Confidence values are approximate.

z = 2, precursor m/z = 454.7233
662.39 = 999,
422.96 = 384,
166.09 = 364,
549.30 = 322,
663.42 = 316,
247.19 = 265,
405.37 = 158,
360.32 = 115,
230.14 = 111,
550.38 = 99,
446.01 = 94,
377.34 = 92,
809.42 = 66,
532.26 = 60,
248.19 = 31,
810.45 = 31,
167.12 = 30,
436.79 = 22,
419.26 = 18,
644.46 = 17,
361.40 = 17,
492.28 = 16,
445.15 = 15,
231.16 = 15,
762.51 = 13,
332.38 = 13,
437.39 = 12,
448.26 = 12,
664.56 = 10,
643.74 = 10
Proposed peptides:
#1 VM[+15.9949]IGDTEK (confidence 0.99)
Elemental formula: C37H65N9O15S | Precursor mass error: -0.0 ppm | Matched intensity: 72% | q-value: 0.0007 | Neutral mass: 907.432 Da
Labelled peaks: 662.39 y6, 549.30 y5, 663.42 y6 isotope, 247.19 b2, 405.37 y7(2+), 360.32 b3, 230.14 b2-NH3, 550.38 y5 isotope, 446.01 precursor-H2O(2+), 377.34 y3, 809.42 y7, 810.45 y7 isotope, 361.40 b3 isotope

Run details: Organisms in this study: Bathymodiolus thermophilus and Bathymodiolus azoricus. Conditions of this sample: material: gill tissue. Proteolytic enzyme: trypsin. Fragment tolerance: 0.5 m/z.